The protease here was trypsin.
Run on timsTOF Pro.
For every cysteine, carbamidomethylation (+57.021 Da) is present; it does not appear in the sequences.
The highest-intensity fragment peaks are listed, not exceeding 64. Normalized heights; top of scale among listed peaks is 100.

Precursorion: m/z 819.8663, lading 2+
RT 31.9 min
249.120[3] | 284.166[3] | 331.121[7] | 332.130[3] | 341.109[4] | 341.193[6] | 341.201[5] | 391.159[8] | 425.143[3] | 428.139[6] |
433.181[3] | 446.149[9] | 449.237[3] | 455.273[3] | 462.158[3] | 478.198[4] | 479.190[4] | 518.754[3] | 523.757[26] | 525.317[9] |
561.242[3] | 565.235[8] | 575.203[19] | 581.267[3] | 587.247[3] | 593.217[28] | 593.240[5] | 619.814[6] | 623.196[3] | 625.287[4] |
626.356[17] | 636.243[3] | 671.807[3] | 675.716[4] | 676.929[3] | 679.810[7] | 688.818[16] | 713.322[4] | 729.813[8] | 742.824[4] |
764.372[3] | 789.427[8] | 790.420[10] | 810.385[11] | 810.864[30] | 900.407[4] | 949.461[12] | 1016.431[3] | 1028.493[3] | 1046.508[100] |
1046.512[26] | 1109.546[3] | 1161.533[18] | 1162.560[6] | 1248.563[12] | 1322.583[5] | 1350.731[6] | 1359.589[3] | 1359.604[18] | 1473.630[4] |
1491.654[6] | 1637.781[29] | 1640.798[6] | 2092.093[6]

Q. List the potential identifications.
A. FDQSDPCYTALGHK, high, 99%

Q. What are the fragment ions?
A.
m/z 331.121: int. DQS
m/z 341.193: y3
m/z 391.159: b3
m/z 446.149: int. DQSD
m/z 449.237: int. YTAL
m/z 478.198: b4
m/z 523.757: y9++
m/z 525.317: y5
m/z 575.203: b5-H2O
m/z 581.267: y10++
m/z 593.217: b5
m/z 593.240: int. PCYTA
m/z 626.356: y6
m/z 679.810: y12-H2O++
m/z 688.818: y12++
m/z 789.427: y7
m/z 810.864: precursor-H2O++
m/z 949.461: y8
m/z 1028.493: y9-H2O
m/z 1046.508: y9
m/z 1161.533: y10
m/z 1248.563: y11
m/z 1359.604: y12-NH3
m/z 1473.630: y13-H2O
m/z 1491.654: y13

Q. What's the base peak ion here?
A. m/z 1046.508 represents y9, namely the last 9 residues (PCYTALGHK), charge 1+.